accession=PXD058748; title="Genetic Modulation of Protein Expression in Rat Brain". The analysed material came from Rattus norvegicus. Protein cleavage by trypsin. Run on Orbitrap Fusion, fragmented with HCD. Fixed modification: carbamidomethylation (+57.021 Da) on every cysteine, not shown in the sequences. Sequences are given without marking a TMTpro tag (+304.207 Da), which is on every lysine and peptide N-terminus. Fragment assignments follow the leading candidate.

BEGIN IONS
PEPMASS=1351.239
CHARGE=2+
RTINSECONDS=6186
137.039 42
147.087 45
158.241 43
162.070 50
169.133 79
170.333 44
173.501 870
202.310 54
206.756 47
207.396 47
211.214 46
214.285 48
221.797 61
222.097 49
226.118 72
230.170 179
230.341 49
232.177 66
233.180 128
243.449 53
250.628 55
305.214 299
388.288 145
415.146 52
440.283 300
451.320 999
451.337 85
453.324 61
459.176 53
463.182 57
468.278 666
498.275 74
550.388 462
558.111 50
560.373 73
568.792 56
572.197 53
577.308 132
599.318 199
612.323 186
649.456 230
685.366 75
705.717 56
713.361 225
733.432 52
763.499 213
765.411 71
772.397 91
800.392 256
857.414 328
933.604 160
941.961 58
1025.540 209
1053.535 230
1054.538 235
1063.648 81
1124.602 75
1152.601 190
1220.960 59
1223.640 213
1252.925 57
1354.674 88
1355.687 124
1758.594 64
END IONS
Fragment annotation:
451.320,y1
468.278,b1
550.388,y2
857.414,b5
440.283,a1
305.214,whole tag
800.392,b4
1054.538,b7 M+1
649.456,y3
1053.535,b7
713.361,b3
763.499,y4
1223.640,b9
1025.540,a7
599.318,b2
1152.601,b8
933.604,y6
1355.687,b10 M+1
772.397,a4
1354.674,b10
1124.602,a8
685.366,a3
498.275,int(PVVAM)
Putative peptide: YMNSGPVVAMVWEGLNVVK
Conf.: 99%
Elemental formula: C111[13C]14H199N25[15N]4O32S2
Monoisotopic mass: 2700.4628 Da
Share of listed intensity explained: 62%
Cleavages seen: 14 of 18
Protein: Nucleoside diphosphate kinase B (Nme2, P19804)
Protein positions: 67-85
Precursor neutral mass: 2700.463 Da
Order not shown by the fragments: P6-V7, V11-E13, G14-L15